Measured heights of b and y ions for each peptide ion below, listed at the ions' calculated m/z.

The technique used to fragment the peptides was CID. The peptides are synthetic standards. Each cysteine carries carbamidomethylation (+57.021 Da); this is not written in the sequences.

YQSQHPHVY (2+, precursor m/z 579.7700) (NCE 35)
Masse 182.081 Int. 5 <y1>
Masse 258.134 Int. 3 <y4++>
Masse 281.150 Int. 12 <y2>
Masse 292.129 Int. 38 <b2>
Masse 379.161 Int. 5 <b3>
Masse 418.208 Int. 13 <y3>
Masse 434.209 Int. 8 <y7++>
Masse 439.699 Int. 26 <b7++>
Masse 489.233 Int. 71 <b8++>
Masse 498.238 Int. 23 <y8++>
Masse 507.220 Int. 6 <b4>
Masse 515.261 Int. 91 <y4>
Masse 644.279 Int. 61 <b5>
Masse 652.320 Int. 14 <y5>
Masse 741.331 Int. 2 <b6>
Masse 780.379 Int. 6 <y6>
Masse 867.411 Int. 100 <y7>
Masse 878.390 Int. 28 <b7>
Masse 977.459 Int. 3 <b8>
Masse 995.469 Int. 2 <y8>

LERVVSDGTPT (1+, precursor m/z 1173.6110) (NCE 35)
Masse 375.187 Int. 1 <y4>
Masse 399.235 Int. 2 <b3>
Masse 490.214 Int. 1 <y5>
Masse 498.303 Int. 1 <b4>
Masse 577.246 Int. 1 <y6>
Masse 597.372 Int. 2 <b5>
Masse 676.315 Int. 1 <y7>
Masse 684.404 Int. 2 <b6>
Masse 775.383 Int. 1 <y8>
Masse 799.431 Int. 100 <b7>
Masse 856.452 Int. 2 <b8>
Masse 931.484 Int. 12 <y9>
Masse 957.500 Int. 4 <b9>
Masse 1054.553 Int. 3 <b10>
Masse 1060.527 Int. 1 <y10>

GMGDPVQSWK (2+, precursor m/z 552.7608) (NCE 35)
Masse 189.069 Int. 12 <b2>
Masse 246.091 Int. 4 <b3>
Masse 324.179 Int. 1 <y5++>
Masse 333.192 Int. 5 <y2>
Masse 361.118 Int. 36 <b4>
Masse 372.706 Int. 14 <y6++>
Masse 420.224 Int. 17 <y3>
Masse 430.219 Int. 15 <y7++>
Masse 458.730 Int. 13 <y8++>
Masse 524.250 Int. 9 <y9++>
Masse 548.283 Int. 1 <y4>
Masse 557.239 Int. 1 <b6>
Masse 647.351 Int. 3 <y5>
Masse 685.297 Int. 11 <b7>
Masse 744.404 Int. 100 <y6>
Masse 772.329 Int. 4 <b8>
Masse 859.431 Int. 13 <y7>
Masse 916.452 Int. 70 <y8>
Masse 958.409 Int. 8 <b9>

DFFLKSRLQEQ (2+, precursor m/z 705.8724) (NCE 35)
Masse 263.103 Int. 22 <b2>
Masse 276.119 Int. 3 <y2>
Masse 337.185 Int. 3 <y5++>
Masse 380.701 Int. 1 <y6++>
Masse 404.178 Int. 2 <y3>
Masse 410.171 Int. 53 <b3>
Masse 444.749 Int. 5 <y7++>
Masse 447.745 Int. 1 <b7++>
Masse 501.291 Int. 20 <y8++>
Masse 504.287 Int. 1 <b8++>
Masse 517.262 Int. 4 <y4>
Masse 523.255 Int. 14 <b4>
Masse 568.317 Int. 6 <b9++>
Masse 574.825 Int. 40 <y9++>
Masse 632.838 Int. 47 <b10++>
Masse 648.359 Int. 93 <y10++>
Masse 651.350 Int. 2 <b5>
Masse 673.363 Int. 16 <y5>
Masse 738.382 Int. 6 <b6>
Masse 760.395 Int. 100 <y6>
Masse 888.490 Int. 69 <y7>
Masse 894.483 Int. 13 <b7>
Masse 1001.574 Int. 27 <y8>
Masse 1007.567 Int. 19 <b8>
Masse 1135.626 Int. 27 <b9>
Masse 1148.642 Int. 6 <y9>
Masse 1264.668 Int. 9 <b10>

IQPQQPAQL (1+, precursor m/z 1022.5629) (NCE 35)
Masse 331.198 Int. 1 <y3>
Masse 339.203 Int. 1 <b3>
Masse 428.250 Int. 7 <y4>
Masse 467.261 Int. 1 <b4>
Masse 556.309 Int. 4 <y5>
Masse 595.320 Int. 13 <b5>
Masse 684.367 Int. 1 <y6>
Masse 692.373 Int. 1 <b6>
Masse 763.410 Int. 4 <b7>
Masse 781.420 Int. 100 <y7>
Masse 891.468 Int. 14 <b8>
Masse 909.479 Int. 1 <y8>

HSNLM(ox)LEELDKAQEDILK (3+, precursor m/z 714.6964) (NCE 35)
Masse 225.098 Int. 9 <b2>
Masse 260.197 Int. 12 <y2>
Masse 300.134 Int. 2 <b5++>
Masse 309.179 Int. 1 <y5++>
Masse 339.141 Int. 6 <b3>
Masse 373.208 Int. 30 <y6++>
Masse 373.281 Int. 30 <y3>
Masse 408.727 Int. 2 <y7++>
Masse 421.197 Int. 2 <b7++>
Masse 452.225 Int. 11 <b4>
Masse 472.774 Int. 52 <y8++>
Masse 485.719 Int. 4 <b8++>
Masse 488.308 Int. 25 <y4>
Masse 530.288 Int. 13 <y9++>
Masse 542.261 Int. 3 <b9++>
Masse 586.830 Int. 32 <y10++>
Masse 599.261 Int. 24 <b5>
Masse 617.350 Int. 12 <y5>
Masse 651.351 Int. 35 <y11++>
Masse 663.822 Int. 4 <b11++>
Masse 699.340 Int. 25 <b12++>
Masse 745.409 Int. 26 <y6>
Masse 763.369 Int. 8 <b13++>
Masse 772.414 Int. 11 <y13++>
Masse 816.446 Int. 78 <y7>
Masse 827.891 Int. 20 <b14++>
Masse 841.387 Int. 33 <b7>
Masse 885.404 Int. 76 <b15++>
Masse 902.474 Int. 19 <y15++>
Masse 941.946 Int. 29 <b16++>
Masse 944.541 Int. 26 <y8>
Masse 959.496 Int. 71 <y16++>
Masse 970.430 Int. 28 <b8>
Masse 998.488 Int. 37 <b17++>
Masse 1003.012 Int. 100 <y17++>
Masse 1059.568 Int. 21 <y9>
Masse 1083.514 Int. 18 <b9>
Masse 1172.652 Int. 8 <y10>
Masse 1198.541 Int. 34 <b10>
Masse 1301.695 Int. 5 <y11>
Masse 1326.636 Int. 2 <b11>
Masse 1397.673 Int. 1 <b12>
Masse 1430.737 Int. 3 <y12>
Masse 1525.732 Int. 1 <b13>
Masse 1543.821 Int. 1 <y13>